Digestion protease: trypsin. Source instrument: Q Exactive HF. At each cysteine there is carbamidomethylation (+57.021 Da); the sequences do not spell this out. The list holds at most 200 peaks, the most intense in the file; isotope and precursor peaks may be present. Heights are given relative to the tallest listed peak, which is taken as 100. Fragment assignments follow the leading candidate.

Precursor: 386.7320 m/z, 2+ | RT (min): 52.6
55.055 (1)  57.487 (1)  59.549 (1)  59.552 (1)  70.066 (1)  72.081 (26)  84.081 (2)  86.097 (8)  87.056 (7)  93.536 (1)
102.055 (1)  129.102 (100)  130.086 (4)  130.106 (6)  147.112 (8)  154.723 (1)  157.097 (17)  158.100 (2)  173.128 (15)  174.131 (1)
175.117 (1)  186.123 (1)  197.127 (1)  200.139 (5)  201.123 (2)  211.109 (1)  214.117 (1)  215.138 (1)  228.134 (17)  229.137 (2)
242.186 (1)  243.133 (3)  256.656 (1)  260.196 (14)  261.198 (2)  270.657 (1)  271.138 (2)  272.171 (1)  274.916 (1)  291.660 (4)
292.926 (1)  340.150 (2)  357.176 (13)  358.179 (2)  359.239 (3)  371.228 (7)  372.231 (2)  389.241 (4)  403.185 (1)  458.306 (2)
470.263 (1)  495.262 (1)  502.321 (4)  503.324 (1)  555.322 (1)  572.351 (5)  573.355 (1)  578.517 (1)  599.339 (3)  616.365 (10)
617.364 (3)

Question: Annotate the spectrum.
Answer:
  147.11 y1
  260.20 y2
  389.24 y3
  502.32 y4
  616.37 y5
  157.10 b2
  271.14 b3
  130.09 y1-NH3
  242.19 y2-H2O
  371.23 y3-H2O
  599.34 y5-NH3
  129.10 a2
  186.12 internal-VN-CO
  200.14 internal-NL-CO
  214.12 internal-VN
  215.14 internal-LE-CO
  228.13 internal-NL
  243.13 internal-LE
  357.18 internal-NLE
  470.26 internal-NLEI
  72.08 immonium V
  84.08 immonium K-NH3
  86.10 immonium L/I
  87.06 immonium N
  102.06 immonium E
  130.11 a2 M+1
  158.10 b2 M+1
  229.14 internal-NL M+1
  261.20 y2 M+1
  358.18 internal-NLE M+1
  372.23 y3-H2O M+1
  503.32 y4 M+1
  617.36 y5 M+1

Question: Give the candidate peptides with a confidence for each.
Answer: GVNLEIK
Confidence: secure, 99%
Alternative assignments: n/a

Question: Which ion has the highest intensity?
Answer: m/z 129.102 corresponds to a2, i.e. the first 2 residues (GV), charge 1+, minus CO.

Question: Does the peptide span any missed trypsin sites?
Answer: Count: 0.